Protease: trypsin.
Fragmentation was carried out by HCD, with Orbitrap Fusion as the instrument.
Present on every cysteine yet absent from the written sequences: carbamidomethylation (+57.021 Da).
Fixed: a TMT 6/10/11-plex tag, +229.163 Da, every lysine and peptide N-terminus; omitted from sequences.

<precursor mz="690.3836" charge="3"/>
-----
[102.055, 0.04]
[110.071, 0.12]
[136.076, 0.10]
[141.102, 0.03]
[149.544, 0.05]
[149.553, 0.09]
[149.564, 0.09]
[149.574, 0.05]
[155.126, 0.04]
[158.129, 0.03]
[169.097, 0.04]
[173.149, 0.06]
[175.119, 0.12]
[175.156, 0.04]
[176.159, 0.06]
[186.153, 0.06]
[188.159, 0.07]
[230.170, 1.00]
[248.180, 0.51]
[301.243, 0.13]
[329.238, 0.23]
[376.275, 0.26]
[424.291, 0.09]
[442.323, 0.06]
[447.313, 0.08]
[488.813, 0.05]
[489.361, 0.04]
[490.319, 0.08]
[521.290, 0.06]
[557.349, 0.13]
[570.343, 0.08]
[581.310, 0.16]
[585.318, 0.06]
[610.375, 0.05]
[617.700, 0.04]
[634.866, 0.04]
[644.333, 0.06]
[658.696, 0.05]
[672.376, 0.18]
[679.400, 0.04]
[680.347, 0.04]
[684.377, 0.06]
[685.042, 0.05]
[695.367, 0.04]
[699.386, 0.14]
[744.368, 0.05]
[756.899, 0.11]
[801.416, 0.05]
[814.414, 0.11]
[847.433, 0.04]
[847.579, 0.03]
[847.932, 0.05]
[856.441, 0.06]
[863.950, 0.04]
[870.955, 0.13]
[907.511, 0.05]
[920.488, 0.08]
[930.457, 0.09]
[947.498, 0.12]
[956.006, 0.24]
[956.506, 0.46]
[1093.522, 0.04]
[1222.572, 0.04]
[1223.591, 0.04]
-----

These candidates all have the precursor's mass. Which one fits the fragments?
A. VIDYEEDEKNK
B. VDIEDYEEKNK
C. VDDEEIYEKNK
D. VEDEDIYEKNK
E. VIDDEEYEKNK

It's E: VIDDEEYEKNK. Matched fragment ions of the b and y series: 14 for A, 14 for B, 12 for C, 12 for D and 20 for E.

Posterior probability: 99%
Interpreted peaks: 102.055: imm(E), 136.076: imm(Y), 230.170: intact tag, 301.243: a1, 329.238: b1, 376.275: y1, 424.291: y3^2, 442.323: b2, 488.813: y4^2, 490.319: y2, 557.349: b3, 570.343: y5^2, 634.866: y6^2, 672.376: b4, 684.377: prec-H2O^3, 699.386: y7^2, 756.899: y8^2, 801.416: b5, 814.414: y9^2, 847.433: b10^2, 847.579: y3, 847.932: b10^2 isotope, 870.955: y10^2, 930.457: b6, 1093.522: b7, 1222.572: b8